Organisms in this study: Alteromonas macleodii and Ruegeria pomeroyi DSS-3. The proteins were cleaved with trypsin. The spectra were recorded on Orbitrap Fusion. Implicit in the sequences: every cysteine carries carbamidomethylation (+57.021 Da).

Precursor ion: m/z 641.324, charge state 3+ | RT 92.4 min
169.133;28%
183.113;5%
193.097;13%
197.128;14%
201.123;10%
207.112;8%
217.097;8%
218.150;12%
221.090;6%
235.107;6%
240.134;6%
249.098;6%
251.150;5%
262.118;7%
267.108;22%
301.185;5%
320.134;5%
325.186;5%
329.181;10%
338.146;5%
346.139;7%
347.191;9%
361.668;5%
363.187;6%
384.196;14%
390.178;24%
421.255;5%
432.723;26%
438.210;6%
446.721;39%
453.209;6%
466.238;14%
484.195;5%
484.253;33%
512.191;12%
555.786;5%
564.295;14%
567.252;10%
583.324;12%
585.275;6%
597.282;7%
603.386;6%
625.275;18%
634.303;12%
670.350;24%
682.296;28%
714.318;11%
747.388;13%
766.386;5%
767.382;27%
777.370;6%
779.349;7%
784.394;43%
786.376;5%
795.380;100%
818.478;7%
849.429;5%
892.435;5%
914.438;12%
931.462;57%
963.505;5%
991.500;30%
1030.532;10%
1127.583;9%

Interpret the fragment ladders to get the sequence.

The neutral mass of the precursor (m/z 641.324, 3+) is 1920.950 Da.

y series, C-terminal end first, starting from the mass of water plus a proton (19.018):
y2 218.150: +199.132 = perhaps A + K (order unknown)
y3 347.191: +129.041 = E
y4 484.253: +137.062 = H
y5 583.324: +99.071 = V
y6 670.350: +87.026 = S
y7 784.394: +114.044 = N
y8 931.462: +147.068 = F
y9 1030.532: +99.070 = V
y10 1127.583: +97.051 = P
Last y -> MH+ (whole peptide): 794.37 = unidentified residues

Starting from a proton (1.007), the b series reads from the N-terminus:
b ion 512.191: +511.184 = unidentified residues
b ion 625.275: +113.084 = L/I
b ion 682.296: +57.021 = G
b ion 795.380: +113.084 = L/I
b ion 892.435: +97.055 = P
b ion 991.500: +99.065 = V

Putting the steps together: [511.184]LGLPVFNSVHE[199.132]. This is not a full sequence. L is written for L/I.

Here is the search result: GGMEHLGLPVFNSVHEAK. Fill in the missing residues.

511.184: GGMEH, 511.185 by calculation
199.132: AK, 199.132 by calculation
Its calculated mass is 1920.952 Da, and the precursor gives 1920.950.

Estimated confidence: firm
Labelled peaks:
y2	218.150
y3	347.191
y4	484.253
y5	583.324
y6	670.350
y7	784.394
y8	931.462
y8++	466.238
y9	1030.532
y10	1127.583
y10++	564.295
b5	512.191
b6	625.275
b7	682.296
b8	795.380
b9	892.435
b9++	446.721
b10	991.500
y2-NH3	201.123
y3-H2O	329.181
y7-H2O	766.386
y8-NH3	914.438
y10-NH3++	555.786
b8-H2O	777.370
a5	484.195
a6	597.282
a8	767.382
a10	963.505
internal PV-CO	169.133
internal PV	197.128
internal EH-H2O	249.098
internal HL	251.150
internal FN	262.118
internal EH	267.108
internal HEA-H2O	320.134
internal HEA	338.146
internal HLGL	421.255
internal NSVH	438.210
internal SVHE	453.209